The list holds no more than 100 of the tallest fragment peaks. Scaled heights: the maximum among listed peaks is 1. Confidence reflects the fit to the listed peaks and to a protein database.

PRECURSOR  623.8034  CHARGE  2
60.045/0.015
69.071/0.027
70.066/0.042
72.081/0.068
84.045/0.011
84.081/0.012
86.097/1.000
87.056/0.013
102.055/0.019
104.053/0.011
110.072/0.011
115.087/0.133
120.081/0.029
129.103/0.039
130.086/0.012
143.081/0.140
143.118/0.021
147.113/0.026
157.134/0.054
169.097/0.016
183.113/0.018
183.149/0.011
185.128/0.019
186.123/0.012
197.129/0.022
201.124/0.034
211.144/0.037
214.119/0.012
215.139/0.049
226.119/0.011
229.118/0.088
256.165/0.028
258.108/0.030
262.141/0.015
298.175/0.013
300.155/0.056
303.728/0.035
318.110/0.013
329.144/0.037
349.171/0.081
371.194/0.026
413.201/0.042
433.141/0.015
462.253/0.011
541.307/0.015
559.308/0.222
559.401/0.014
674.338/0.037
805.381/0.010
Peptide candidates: {"AAIDAMDPLSDK": 0.99}
Monoisotopic mass: 1245.5911 Da
Matched intensity: 84%
Cleavages seen: 10 of 11
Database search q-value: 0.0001
Protein match: Exopolysaccharide export protein/domain GumC/Wzc1 (GumC) (R53137_KAKDMLNK_00104, A0ABN9YNG7)
Position in protein: 3212-3223
Observed mass: 1245.592 Da
Residues whose order the peaks leave open: none
Interpreted peaks: imm(S) = 60.045, imm(P) = 70.066, imm(K-NH3) = 84.081, imm(L/I) = 86.097, imm(M) = 104.053, a2 = 115.087, y1-H2O = 129.103, y1-NH3 = 130.086, b2 = 143.081, y1 = 147.113, int. AI-CO = 157.134, int. LS-H2O = 183.113, int. PL-CO = 183.149, int. AI = 185.128, int. LS = 201.124, int. PL = 211.144, int. ID = 229.118, b3 = 256.165, y2 = 262.141, int. PLS = 298.175, int. AID = 300.155, int. DAM = 318.110, y3 = 349.171, b4 = 371.194, int. DPLS = 413.201, int. DAMD = 433.141, y4 = 462.253, y5-H2O = 541.307, y5 = 559.308, y6 = 674.338, y7 = 805.381

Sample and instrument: Species: Fructobacillus tropaeoli. Experimental condition: strain: CRL 2034; material: cell-free extract; medium: MRSf; time: 24 h growth; extract: size-exclusion chromatography selenium peak fraction, trypsin digest. Digest: trypsin. The mass spectrometer used was Q Exactive HF, with HCD as the fragmentation method.